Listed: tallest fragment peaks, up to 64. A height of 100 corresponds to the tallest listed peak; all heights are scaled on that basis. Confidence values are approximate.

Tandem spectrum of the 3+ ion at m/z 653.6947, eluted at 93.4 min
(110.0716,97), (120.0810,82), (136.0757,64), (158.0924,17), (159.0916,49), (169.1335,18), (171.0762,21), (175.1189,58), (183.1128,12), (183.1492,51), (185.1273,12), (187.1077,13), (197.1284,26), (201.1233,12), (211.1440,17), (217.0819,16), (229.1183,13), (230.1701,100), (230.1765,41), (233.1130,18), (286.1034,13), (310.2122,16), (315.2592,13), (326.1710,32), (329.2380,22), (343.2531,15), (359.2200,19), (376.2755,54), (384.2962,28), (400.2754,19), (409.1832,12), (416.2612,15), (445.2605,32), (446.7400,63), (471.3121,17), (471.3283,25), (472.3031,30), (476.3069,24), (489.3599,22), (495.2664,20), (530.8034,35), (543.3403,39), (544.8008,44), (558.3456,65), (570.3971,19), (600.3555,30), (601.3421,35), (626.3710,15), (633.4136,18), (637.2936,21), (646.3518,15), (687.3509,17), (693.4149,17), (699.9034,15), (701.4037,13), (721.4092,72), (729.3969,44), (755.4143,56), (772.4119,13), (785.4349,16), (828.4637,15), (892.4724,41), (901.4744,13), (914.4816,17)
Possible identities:
  (+229.16)-LQEEVESLRTELQR [probable]
PTMs: a TMT 6/10/11-plex tag on the N-terminus; Molecular formula: C80[13C]4H144N23[15N]O29; Error: -0.7 ppm; Explained intensity: 19%; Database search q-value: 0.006; From protein: Unconventional myosin-Vb (MYO5B, Q9ULV0); Residues: 981-994; Protein's organism: Homo sapiens; Stretches of unproven order: E6-R9, T10-E11, L12-Q13
Annotated peaks:
y(1): 175.1189
y(3): 416.2612
y(5): 646.3518
b(1): 343.2531
b(2): 471.3121
b(3): 600.3555
b(4): 729.3969
b(5): 828.4637
b(11)^2: 772.4119
y(1)-NH3: 158.0924
a(1): 315.2592
a(4): 701.4037
cleaved tag: 230.1701

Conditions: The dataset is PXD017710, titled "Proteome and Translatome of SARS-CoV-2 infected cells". Taxon: Homo sapiens. The sample: run type: fraction series; material: cells; fraction: 3. Digestion of the proteins employed trypsin. The mass spectrometer used was Q Exactive HF, with HCD as the fragmentation method.